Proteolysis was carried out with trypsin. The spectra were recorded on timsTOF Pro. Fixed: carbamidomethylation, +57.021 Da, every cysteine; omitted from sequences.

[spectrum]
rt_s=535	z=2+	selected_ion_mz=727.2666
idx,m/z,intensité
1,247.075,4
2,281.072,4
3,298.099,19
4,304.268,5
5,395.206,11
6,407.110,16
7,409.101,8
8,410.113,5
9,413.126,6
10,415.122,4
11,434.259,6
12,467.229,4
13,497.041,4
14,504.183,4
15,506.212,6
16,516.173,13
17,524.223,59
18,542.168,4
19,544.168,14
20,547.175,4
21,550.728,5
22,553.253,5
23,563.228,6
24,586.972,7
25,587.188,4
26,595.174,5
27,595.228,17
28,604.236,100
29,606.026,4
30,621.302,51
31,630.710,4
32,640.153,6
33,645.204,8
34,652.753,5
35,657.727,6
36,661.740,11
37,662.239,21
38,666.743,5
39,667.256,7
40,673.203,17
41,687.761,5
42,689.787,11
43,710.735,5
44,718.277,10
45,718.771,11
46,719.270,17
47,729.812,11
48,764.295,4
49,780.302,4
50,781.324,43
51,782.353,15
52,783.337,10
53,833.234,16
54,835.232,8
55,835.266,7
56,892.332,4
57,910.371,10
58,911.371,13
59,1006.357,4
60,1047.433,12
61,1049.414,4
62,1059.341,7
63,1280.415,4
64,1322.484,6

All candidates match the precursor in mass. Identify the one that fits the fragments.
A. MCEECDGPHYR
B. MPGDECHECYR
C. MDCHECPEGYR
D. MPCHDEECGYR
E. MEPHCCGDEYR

Result: C, MDCHECPEGYR.

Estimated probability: 99%
Interpreted peaks: 247.075: b2, 298.099: internal CH, 395.206: y3, 407.110: b3, 413.126: internal DCH, 516.173: a4, 524.223: y8^2, 542.168: internal DCHE, 544.168: b4, 595.228: y9-18^2, 604.236: y9^2, 621.302: y5, 652.753: y10-18^2, 661.740: y10^2, 673.203: b5, 718.277: prec-18^2, 764.295: y6-17, 781.324: y6, 833.234: b6, 910.371: y7, 1047.433: y8, 1059.341: b8, 1322.484: y10